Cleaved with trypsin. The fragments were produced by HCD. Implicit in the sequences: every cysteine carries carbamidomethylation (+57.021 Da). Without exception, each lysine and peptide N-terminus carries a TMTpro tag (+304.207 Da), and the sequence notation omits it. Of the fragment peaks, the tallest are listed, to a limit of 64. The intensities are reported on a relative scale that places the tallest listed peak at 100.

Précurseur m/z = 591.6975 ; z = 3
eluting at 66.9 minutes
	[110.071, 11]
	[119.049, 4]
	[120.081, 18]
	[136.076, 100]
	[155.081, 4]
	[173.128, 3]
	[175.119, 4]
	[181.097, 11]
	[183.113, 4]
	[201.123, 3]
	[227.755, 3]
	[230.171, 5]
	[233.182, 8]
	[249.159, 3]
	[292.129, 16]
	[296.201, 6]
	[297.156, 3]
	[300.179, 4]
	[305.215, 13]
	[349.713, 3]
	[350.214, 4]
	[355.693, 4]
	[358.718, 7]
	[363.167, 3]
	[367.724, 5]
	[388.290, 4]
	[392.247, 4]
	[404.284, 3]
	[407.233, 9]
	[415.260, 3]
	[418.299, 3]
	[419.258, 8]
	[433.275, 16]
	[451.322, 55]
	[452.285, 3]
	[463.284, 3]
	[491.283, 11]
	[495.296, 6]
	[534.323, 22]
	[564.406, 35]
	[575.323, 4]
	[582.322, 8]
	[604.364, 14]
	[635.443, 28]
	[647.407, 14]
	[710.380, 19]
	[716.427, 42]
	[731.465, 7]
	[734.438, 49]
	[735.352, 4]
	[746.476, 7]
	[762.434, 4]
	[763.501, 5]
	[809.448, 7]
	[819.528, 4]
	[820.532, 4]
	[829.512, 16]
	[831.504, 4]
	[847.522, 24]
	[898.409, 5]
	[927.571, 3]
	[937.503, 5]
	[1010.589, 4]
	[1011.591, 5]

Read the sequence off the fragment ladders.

The 3+ precursor at m/z 591.6975 corresponds to a neutral mass of 1772.071 Da.

y series from the C-terminal end, starting value H2O + H+ (19.018):
y1 451.322: +432.304 = K(+304.21)
y2 564.406: +113.084 = L/I
y3 635.443: +71.037 = A
y4 763.501: +128.058 = Q
MH+ minus the last y ion: 1009.58 = a gap (residues unknown)

b ions in order from the N-terminus, measured from a proton (1.007):
b1 433.275: +432.268 = Q with the terminal +304.21
b2 534.323: +101.048 = T
b3 647.407: +113.084 = L/I
b4 734.438: +87.031 = S
b5 847.522: +113.084 = L/I
b6 1010.589: +163.067 = Y

The spectrum matches QTLSIYQALK, whose calculated mass is 1772.069 Da. Telling L from I takes more than these masses.

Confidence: very strong
Annotated peaks:
- imm Y, 136.076
- y1, 451.322
- b4, 734.438
- b4-H2O, 716.427
- y2, 564.406
- y3, 635.443
- b5, 847.522
- b2, 534.323
- internal YQ, 292.129
- b5-H2O, 829.512
- b1, 433.275
- b3, 647.407
- whole tag, 305.215
- y4-NH3, 746.476
- b6 13C, 1011.591
- y4, 763.501
- b6, 1010.589
- internal LS-H2O, 183.113
- a5, 819.528
- internal YQA, 363.167
- internal LS-CO, 173.128
- internal LS, 201.123